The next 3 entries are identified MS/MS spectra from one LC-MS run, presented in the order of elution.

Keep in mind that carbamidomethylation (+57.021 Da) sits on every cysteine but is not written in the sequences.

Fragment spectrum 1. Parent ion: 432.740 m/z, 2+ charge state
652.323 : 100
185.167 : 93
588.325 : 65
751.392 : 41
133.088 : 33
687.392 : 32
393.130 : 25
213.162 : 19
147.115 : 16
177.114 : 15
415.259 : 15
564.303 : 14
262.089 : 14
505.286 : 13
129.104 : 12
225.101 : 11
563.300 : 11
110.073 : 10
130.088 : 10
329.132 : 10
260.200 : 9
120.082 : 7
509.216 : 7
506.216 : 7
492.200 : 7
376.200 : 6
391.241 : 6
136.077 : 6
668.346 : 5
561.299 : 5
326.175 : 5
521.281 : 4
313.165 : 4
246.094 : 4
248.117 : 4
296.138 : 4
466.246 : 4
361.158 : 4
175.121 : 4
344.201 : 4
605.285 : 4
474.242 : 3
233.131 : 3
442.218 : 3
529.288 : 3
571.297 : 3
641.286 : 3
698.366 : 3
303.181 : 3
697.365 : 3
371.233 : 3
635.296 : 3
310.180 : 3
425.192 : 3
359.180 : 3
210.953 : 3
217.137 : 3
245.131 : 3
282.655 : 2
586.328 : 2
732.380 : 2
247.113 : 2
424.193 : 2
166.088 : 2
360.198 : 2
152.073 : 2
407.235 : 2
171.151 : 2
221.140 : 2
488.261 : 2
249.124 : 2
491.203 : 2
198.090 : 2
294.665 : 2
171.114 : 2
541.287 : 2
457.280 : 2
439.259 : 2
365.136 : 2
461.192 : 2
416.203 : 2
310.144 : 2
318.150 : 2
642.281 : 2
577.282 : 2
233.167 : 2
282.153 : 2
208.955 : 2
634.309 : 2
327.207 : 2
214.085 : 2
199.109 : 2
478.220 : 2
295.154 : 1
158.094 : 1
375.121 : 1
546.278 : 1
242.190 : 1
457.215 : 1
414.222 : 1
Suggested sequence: LVM(+15.99)NMLK, probability 99%
Calculated mass: 863.4609 Da | Matched intensity: 64% | Protein: Fructose-1,6-bisphosphatase 1 (FBP1, P09467) | Residues: 81-87 | Species: Homo sapiens
Annotated peaks:
y1 +K: 147.115
y2 +L: 260.200
y3 +M: 391.241
y4 +N: 505.286
y5 +M(+15.99): 652.323
y6 +V: 751.392
y6²⁺: 376.200
b2 +LV: 213.162
b3 +M(+15.99): 360.198
b4 +N: 474.242
b5 +M: 605.285
y1-H2O: 129.104
y1-NH3: 130.088
y2-H2O: 242.190
y4-NH3: 488.261
y5-CH4SO: 588.325
y5-NH3: 635.296
y5-NH3²⁺: 318.150
y6-CH4SO: 687.392
y6-CH4SO²⁺: 344.201
b4-NH3: 457.215
b5-CH4SO: 541.287
a2: 185.167
internal-NM: 246.094
internal-VM(+15.99): 247.113
internal-M(+15.99)N: 262.089
internal-NML: 359.180
internal-VM(+15.99)N: 361.158
internal-M(+15.99)NM: 393.130
internal-VM(+15.99)NM: 492.200
internal-M(+15.99)NML: 506.216

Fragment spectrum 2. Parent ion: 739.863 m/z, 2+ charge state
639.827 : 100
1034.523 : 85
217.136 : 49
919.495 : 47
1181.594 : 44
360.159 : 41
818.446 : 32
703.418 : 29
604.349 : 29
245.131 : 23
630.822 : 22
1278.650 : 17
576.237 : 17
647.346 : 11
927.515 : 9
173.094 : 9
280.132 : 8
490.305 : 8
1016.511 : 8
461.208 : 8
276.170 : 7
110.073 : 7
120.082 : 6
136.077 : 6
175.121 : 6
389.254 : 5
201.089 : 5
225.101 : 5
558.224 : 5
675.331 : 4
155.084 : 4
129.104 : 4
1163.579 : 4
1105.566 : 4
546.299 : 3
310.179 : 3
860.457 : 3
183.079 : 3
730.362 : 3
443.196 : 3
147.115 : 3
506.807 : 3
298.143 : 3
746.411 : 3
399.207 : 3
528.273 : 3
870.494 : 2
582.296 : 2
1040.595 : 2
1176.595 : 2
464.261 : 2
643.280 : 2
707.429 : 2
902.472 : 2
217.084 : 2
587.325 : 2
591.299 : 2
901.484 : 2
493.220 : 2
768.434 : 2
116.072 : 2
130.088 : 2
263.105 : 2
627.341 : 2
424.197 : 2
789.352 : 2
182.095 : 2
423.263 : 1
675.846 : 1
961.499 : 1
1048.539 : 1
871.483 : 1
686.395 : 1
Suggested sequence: Q(+0.98)APFDTDVNTLTR, probability 99%
Calculated mass: 1477.7049 Da | Matched intensity: 84% | Protein: Fructose-1,6-bisphosphatase 1 (FBP1, P09467) | Residues: 4-16 | Species: Homo sapiens
Annotated peaks:
y1 +R: 175.121
y2 +T: 276.170
y3 +L: 389.254
y4 +T: 490.305
y5 +N: 604.349
y6 +V: 703.418
y7 +D: 818.446
y8 +T: 919.495
y9 +D: 1034.523
y10 +F: 1181.594
y10²⁺: 591.299
y11 +P: 1278.650
y11²⁺: 639.827
b2 +Q(+0.98)A: 201.089
b3 +P: 298.143
y5-NH3: 587.325
y6-NH3: 686.395
y8-H2O: 901.484
y8-NH3: 902.472
y9-H2O: 1016.511
y10-H2O: 1163.579
y10-H2O²⁺: 582.296
y11-H2O²⁺: 630.822
b2-H2O: 183.079
b3-H2O: 280.132
b6-H2O: 643.280
a2: 173.094
internal-DT: 217.084
internal-PF-CO: 217.136
internal-PF: 245.131
internal-FD: 263.105
internal-PFD: 360.159
internal-PFDT: 461.208
internal-PFDTD: 576.237
imm(F): 120.082

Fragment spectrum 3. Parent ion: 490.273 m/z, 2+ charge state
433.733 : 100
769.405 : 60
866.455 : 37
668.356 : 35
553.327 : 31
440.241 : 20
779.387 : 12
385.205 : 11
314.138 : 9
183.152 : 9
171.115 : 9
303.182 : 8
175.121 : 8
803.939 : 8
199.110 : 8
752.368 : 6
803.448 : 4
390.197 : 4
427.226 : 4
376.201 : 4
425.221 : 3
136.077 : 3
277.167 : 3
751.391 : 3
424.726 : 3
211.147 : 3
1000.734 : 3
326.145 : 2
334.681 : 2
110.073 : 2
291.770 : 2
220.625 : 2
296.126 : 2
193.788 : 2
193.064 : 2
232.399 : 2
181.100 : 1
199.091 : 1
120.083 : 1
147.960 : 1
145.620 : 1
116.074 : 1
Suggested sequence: IPTDIHQR, probability 99%
Calculated mass: 978.5247 Da | Matched intensity: 87% | Protein: Fructose-1,6-bisphosphatase 1 (FBP1, P09467) | Residues: 307-314 | Species: Homo sapiens
Annotated peaks:
y1 +R: 175.121
y2 +Q: 303.182
y3 +H: 440.241
y4 +I: 553.327
y4²⁺: 277.167
y5 +D: 668.356
y5²⁺: 334.681
y6 +T: 769.405
y6²⁺: 385.205
y7 +P: 866.455
y7²⁺: 433.733
b2 +IP: 211.147
b4 +TD: 427.226
y6-H2O: 751.391
y6-H2O²⁺: 376.201
y7-H2O²⁺: 424.726
y7-NH3²⁺: 425.221
a2: 183.152
internal-PT-CO: 171.115
internal-PT-H2O: 181.100
internal-PT: 199.110
internal-PTD-H2O: 296.126
internal-PTD: 314.138
imm(H): 110.073

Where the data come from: This sample is of Homo sapiens origin. How were the ions fragmented? By HCD.